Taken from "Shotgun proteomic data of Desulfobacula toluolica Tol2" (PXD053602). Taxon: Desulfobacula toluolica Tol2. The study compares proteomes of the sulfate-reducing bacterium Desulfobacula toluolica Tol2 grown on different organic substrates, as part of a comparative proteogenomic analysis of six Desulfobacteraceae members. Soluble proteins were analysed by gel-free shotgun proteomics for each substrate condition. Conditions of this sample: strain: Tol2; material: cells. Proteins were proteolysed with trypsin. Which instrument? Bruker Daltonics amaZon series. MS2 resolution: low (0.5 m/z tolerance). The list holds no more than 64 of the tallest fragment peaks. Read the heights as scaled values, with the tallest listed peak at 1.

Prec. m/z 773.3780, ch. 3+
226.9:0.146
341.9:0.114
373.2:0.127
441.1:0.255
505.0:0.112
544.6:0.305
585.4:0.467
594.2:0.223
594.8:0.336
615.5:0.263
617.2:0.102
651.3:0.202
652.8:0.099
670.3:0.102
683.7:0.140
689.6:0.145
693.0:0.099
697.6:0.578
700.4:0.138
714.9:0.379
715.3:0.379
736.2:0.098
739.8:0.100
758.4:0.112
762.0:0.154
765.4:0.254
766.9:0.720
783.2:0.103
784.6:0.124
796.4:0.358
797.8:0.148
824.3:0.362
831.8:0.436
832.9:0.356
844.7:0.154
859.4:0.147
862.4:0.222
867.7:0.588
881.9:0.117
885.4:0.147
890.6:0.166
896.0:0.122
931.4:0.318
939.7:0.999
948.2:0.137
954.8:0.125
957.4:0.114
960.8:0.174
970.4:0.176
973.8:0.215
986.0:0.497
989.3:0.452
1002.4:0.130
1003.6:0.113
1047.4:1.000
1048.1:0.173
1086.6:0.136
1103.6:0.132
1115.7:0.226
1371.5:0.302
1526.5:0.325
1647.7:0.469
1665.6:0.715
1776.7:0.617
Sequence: LLDVTNAYGAIVHGHGDPDVVR
Confidence: near certain
Other contenders: n/a
Modifications: none
Theoretical neutral mass: 2317.1815 Da
Precursor mass error: -29.9 ppm
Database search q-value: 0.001
Source protein: Pat: predicted phenylalanine aminotransferase (pat, K0NGE6)
Precursor neutral mass: 2317.112 Da
Order not fixed by the main ion series: H13-G16, P18-D19, V20-R22
Peak annotations:
226.9:0.146 b2
341.9:0.114 b3
373.2:0.127 y3
441.1:0.255 b4
505.0:0.112 ?
544.6:0.305 y10²⁺
585.4:0.467 y5
594.2:0.223 y11²⁺
594.8:0.336 ?
615.5:0.263 ?
617.2:0.102 ?
651.3:0.202 y12²⁺
652.8:0.099 ?
670.3:0.102 ?
683.7:0.140 ?
689.6:0.145 ?
693.0:0.099 ?
697.6:0.578 ?
700.4:0.138 y6
714.9:0.379 y14²⁺
715.3:0.379 ?
736.2:0.098 ?
739.8:0.100 ?
758.4:0.112 ?
762.0:0.154 ?
765.4:0.254 ?
766.9:0.720 ?
783.2:0.103 ?
784.6:0.124 ?
796.4:0.358 y15²⁺
797.8:0.148 ?
824.3:0.362 ?
831.8:0.436 y16²⁺
832.9:0.356 ?
844.7:0.154 ?
859.4:0.147 ?
862.4:0.222 a8
867.7:0.588 b17²⁺
881.9:0.117 ?
885.4:0.147 ?
890.6:0.166 ?
896.0:0.122 ?
931.4:0.318 ?
939.7:0.999 y18²⁺
948.2:0.137 ?
954.8:0.125 ?
957.4:0.114 ?
960.8:0.174 ?
970.4:0.176 ?
973.8:0.215 b19²⁺
986.0:0.497 ?
989.3:0.452 y19²⁺
1002.4:0.130 ?
1003.6:0.113 ?
1047.4:1.000 ?
1048.1:0.173 ?
1086.6:0.136 ?
1103.6:0.132 ?
1115.7:0.226 ?
1371.5:0.302 y13
1526.5:0.325 ?
1647.7:0.469 ?
1665.6:0.715 ?
1776.7:0.617 y17